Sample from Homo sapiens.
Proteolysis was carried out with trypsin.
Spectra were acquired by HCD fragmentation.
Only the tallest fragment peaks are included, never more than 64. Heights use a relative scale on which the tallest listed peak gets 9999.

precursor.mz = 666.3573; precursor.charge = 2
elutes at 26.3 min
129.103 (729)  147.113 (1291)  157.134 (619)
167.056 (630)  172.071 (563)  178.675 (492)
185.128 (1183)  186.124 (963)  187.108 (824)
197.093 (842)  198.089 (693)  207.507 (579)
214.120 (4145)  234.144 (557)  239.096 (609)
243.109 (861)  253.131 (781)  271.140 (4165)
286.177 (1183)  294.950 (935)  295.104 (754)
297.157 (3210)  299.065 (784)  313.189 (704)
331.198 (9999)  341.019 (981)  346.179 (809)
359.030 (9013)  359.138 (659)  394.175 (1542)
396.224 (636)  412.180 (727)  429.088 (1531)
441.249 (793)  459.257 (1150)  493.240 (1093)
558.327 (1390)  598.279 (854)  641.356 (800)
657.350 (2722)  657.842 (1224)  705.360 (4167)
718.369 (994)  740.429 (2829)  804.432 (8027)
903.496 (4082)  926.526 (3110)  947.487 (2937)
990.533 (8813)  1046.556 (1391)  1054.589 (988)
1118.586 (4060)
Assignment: VNGASVVM[Oxidation]VQPSK
Reliability: 99%
Competing matches: none found
PTMs: oxidation on M8
Calculated monoisotopic mass: 1330.6915 Da
Error: +6.4 ppm
Bonds covered: 11 of 12
Organism: Homo sapiens
Precursor neutral mass: 1330.700 Da
Order taken from the database: V1-N2
Matched peaks:
129.103: y1-H2O
147.113: y1
172.071: internal NG
186.124: a2
187.108: internal SV
197.093: b2-NH3
214.120: b2
234.144: y2
243.109: internal NGA
253.131: b3-H2O
271.140: b3
286.177: internal SVV
313.189: y3-H2O
331.198: y3
346.179: internal VVM[Oxidation]
412.180: b5-NH3
441.249: y4-H2O
459.257: y4
558.327: y5
657.350: p-H2O++
657.842: p-NH3++
705.360: y6
740.429: y7-CH4SO
804.432: y7
903.496: y8
926.526: y9-CH4SO
990.533: y9
1054.589: y11-CH4SO
1118.586: y11